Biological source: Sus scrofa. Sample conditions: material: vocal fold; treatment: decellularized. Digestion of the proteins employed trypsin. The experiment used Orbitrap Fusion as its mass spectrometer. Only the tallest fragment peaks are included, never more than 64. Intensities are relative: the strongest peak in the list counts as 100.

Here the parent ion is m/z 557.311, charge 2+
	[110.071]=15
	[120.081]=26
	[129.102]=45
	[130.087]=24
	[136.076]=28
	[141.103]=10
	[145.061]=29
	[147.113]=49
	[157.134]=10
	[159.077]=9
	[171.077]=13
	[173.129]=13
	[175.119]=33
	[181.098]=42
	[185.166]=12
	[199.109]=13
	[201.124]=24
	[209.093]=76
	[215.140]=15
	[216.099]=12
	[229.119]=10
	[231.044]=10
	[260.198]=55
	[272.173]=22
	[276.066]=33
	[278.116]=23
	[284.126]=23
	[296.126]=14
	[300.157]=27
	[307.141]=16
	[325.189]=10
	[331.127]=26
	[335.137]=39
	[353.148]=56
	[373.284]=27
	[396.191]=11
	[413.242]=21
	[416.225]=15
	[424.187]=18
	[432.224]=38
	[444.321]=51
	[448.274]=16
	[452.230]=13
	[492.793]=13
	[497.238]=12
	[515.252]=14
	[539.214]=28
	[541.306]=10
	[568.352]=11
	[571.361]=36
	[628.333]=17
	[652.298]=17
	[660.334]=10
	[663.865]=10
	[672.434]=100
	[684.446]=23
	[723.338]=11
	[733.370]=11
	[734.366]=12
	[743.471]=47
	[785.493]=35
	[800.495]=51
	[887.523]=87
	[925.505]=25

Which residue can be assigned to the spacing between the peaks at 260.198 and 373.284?
The peaks are 113.086 apart, matching leucine or isoleucine (L/I) with residue mass 113.084.

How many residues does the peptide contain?
Its length is 11 residues.

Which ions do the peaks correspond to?
147.113: y1; 260.198: y2; 373.284: y3; 444.321: y4; 672.434: y6; 743.471: y7; 800.495: y8; 887.523: y9; 492.793: y10++; 129.102: y1-H2O; 130.087: y1-NH3; 209.093: b2-H2O; 296.126: b3-H2O; 353.148: b4-H2O; 424.187: b5-H2O; 539.214: b6-H2O; 652.298: b7-H2O; 723.338: b8-H2O; 199.109: a2; 145.061: SG internal; 201.124: DI-CO internal; 216.099: SGA internal; 229.119: DI internal; 300.157: ADI internal; 331.127: SGAD internal; 413.242: DIAL internal

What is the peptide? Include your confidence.
1. EPSGADIALLK	near certain

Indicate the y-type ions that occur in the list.
y1, y2, y3, y4, y6, y7, y8, y9 and y10.